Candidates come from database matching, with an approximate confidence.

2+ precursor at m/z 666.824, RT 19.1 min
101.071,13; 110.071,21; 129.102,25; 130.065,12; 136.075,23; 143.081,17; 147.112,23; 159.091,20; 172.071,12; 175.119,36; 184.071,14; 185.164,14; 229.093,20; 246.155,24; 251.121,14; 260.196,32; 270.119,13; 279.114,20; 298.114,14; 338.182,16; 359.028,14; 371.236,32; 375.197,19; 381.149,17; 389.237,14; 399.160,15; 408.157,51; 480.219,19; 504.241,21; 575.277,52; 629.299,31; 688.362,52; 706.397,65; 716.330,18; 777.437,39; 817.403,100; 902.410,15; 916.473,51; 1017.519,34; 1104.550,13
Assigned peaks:
* 172.071 = b3
* 175.119 = y1
* 229.093 = b4
* 246.155 = y2
* 298.114 = b5-H2O
* 375.197 = y3
* 399.160 = b6-H2O
* 504.241 = y4
* 575.277 = y5
* 629.299 = y13-H2O(2+)
* 688.362 = y6
* 817.403 = y7
* 916.473 = y8
* 1017.519 = y9
* 1104.550 = y10
Peptide candidates:
#1 GGGGSTVELAEEAR | confident, 99%
Mods: none
Molecular formula: C53H89N17O23
Calculated monoisotopic mass: 1331.6317 Da
Share of listed intensity explained: 47%
Backbone bonds with an ion: 11 of 13
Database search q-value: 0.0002
Neutral mass: 1331.633 Da

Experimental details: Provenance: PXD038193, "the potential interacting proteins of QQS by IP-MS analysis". The sample analysed here came from Arabidopsis thaliana. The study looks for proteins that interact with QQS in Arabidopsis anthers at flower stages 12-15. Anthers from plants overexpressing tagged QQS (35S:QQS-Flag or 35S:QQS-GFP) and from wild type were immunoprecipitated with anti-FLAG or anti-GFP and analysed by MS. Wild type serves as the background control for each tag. Sample conditions: material: anthers; time: flower stage 12-15; genotype: QQS overexpression (35S:QQS-Flag); extract: anti-FLAG immunoprecipitation. Enzyme used for proteolysis: trypsin. Peptides were fragmented with HCD and the spectra were recorded on LTQ.